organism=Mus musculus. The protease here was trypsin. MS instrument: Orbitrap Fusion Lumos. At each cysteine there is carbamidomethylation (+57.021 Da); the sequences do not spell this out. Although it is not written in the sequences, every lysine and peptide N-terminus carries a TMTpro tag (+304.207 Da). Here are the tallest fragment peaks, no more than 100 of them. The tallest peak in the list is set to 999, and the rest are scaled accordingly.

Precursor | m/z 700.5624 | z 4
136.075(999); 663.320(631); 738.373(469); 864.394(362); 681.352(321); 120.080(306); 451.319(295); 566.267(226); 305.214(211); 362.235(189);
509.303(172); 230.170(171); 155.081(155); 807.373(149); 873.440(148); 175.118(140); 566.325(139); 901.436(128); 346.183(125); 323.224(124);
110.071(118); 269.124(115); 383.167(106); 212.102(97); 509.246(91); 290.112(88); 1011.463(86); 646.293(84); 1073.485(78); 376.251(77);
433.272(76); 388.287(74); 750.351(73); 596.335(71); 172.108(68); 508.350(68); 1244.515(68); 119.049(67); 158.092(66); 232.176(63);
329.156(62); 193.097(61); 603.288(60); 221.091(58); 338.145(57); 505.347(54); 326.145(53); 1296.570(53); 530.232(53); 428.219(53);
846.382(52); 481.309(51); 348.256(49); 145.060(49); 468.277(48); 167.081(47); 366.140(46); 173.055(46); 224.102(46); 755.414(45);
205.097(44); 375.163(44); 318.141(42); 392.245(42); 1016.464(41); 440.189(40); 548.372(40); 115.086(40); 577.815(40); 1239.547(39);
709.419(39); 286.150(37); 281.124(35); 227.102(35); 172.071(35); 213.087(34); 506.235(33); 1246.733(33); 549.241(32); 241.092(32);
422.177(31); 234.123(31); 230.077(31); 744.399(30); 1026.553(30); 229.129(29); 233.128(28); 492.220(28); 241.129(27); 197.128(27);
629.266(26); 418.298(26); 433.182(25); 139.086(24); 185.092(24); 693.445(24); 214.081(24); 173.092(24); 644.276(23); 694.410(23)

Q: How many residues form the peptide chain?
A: It contains 28 residues.

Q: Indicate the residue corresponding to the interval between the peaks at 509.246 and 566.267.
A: The peaks are 57.021 apart, matching glycine (G) with residue mass 57.021.

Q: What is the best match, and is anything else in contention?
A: GFGDGYNGYGGGPGGGNFGGSPGYGGGR
Match confidence: fairly confident, 90%

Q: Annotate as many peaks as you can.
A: 175.118 (y1), 346.183 (y4), 509.246 (y5), 566.267 (y6), 663.320 (y7), 750.351 (y8), 807.373 (y9), 864.394 (y10), 1011.463 (y11), 506.235 (y11++), 1239.547 (y14), 1296.570 (y15), 362.235 (b1), 509.303 (b2), 566.325 (b3), 681.352 (b4), 738.373 (b5), 901.436 (b6), 158.092 (y1-NH3), 329.156 (y4-NH3), 492.220 (y5-NH3), 549.241 (y6-NH3), 646.293 (y7-NH3), 846.382 (y10-H2O), 481.309 (a2), 873.440 (a6), 145.060 (GS internal), 155.081 (GP internal), 167.081 (SP-H2O internal), 172.071 (NG internal), 173.055 (GD internal), 185.092 (SP internal), 193.097 (GY-CO internal), 205.097 (FG internal), 212.102 (GGP internal), 221.091 (GY internal), 230.077 (GDG internal), 269.124 (GGGP internal), 375.163 (PGYG internal), 383.167 (PGGGN internal), 530.232 (PGGGNF internal), 120.080 (F immonium), 136.075 (Y immonium), 305.214 (intact tag)

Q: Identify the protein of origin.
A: Heterogeneous nuclear ribonucleoproteins A2/B1 (Hnrnpa2b1, O88569), residues 239 to 266.

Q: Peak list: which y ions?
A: y1, y4, y5, y6, y7, y8, y9, y10, y11, y14 and y15.